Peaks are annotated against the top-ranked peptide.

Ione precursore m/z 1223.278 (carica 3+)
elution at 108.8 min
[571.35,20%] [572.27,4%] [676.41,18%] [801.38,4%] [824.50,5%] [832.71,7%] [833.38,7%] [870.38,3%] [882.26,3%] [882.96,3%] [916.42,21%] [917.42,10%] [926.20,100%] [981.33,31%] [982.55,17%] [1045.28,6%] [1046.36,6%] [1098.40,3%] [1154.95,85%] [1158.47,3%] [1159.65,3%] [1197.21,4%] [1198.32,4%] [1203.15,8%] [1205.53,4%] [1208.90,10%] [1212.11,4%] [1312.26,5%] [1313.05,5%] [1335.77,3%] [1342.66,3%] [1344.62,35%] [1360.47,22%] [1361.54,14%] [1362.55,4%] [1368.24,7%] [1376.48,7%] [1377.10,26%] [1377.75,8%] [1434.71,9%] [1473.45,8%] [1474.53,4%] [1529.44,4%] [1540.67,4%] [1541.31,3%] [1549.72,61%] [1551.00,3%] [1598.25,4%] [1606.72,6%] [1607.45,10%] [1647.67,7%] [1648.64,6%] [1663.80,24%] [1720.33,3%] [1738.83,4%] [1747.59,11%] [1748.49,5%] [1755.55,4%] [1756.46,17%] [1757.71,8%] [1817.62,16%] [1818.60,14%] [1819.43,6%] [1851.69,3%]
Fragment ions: 981.33 y(8) | 676.41 y(11)++ | 882.26 y(15)++ | 926.20 y(16)++ | 1154.95 y(20)++ | 1212.11 y(21)++ | 1312.26 y(23)++ | 1377.10 y(24)++ | 1549.72 y(27)++ | 1606.72 y(28)++ | 571.35 b(3) | 801.38 b(5) | 916.42 b(6) | 1045.28 b(7) | 1158.47 b(8) | 1360.47 b(10) | 1473.45 b(11) | 1817.62 b(14) | 1208.90 b(20)++ | 1344.62 b(22)++ | 1529.44 b(25)++ | 1747.59 b(29)++ | 1647.67 y(14)-NH3 | 572.27 b(3) 13C | 917.42 b(6) 13C | 1361.54 b(10) 13C | 1474.53 b(11) 13C | 1648.64 y(14)-NH3 13C | 1818.60 b(14) 13C
Leading candidate: (tmt)-LLDTEDELSDIQTDSVPSEVRDWLASTFTR - 0.99
Modified residues: a TMT 6/10/11-plex tag on the N-terminus
Monoisotopic mass: 3666.8104 Da
Intensity explained: 72%
Source protein: Dual specificity calcium/calmodulin-dependent 3',5'-cyclic nucleotide phosphodiesterase 1A (Pde1a, Q61481)
Taxon: Mus musculus
Observed mass: 3666.812 Da
Order taken from the database: L1-L2, T4-E5, Q12-D14, V16-E19, R21-D22, W23-A25, S26-T29

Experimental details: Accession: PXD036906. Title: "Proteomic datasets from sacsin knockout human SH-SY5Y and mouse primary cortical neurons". The sample was obtained from Mus musculus. The digest was prepared with trypsin. Fragmentation by CID. Expect fragment mass errors of up to 0.5 m/z.